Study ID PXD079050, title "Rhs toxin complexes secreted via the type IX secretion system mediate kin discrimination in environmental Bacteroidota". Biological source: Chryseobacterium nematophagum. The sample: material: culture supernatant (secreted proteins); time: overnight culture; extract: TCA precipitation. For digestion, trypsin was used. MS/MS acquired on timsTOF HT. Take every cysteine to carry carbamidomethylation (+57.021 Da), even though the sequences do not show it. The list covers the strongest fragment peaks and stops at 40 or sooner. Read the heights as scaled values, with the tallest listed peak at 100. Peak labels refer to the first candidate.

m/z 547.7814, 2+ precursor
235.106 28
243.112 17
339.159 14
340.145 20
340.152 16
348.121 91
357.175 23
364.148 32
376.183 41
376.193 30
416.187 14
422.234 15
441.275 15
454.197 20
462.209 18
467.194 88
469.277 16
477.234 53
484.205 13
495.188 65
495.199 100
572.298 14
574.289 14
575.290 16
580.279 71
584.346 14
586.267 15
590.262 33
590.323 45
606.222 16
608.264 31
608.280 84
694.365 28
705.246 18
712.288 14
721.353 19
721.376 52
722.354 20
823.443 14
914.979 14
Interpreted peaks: 348.121 -> b3 +MTD, 495.188 -> b4 +F, 608.280 -> b5 +L, 721.353 -> b6 +L, 357.175 -> y3-NH3, 469.277 -> y4-H2O, 590.262 -> b5-H2O, 467.194 -> a4, 580.279 -> a5, 364.148 -> internal-TDF, 477.234 -> internal-TDFL
Call: MTDFLLQNL (highly likely)
Modifications: none
Chemical formula: C49H79N11O15S
Error: +0.4 ppm
Intensity explained: 46%
Backbone bonds with an ion: 4 of 8
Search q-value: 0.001
Measured neutral mass: 1093.548 Da
Order not fixed by the main ion series: M1-D3, Q7-L9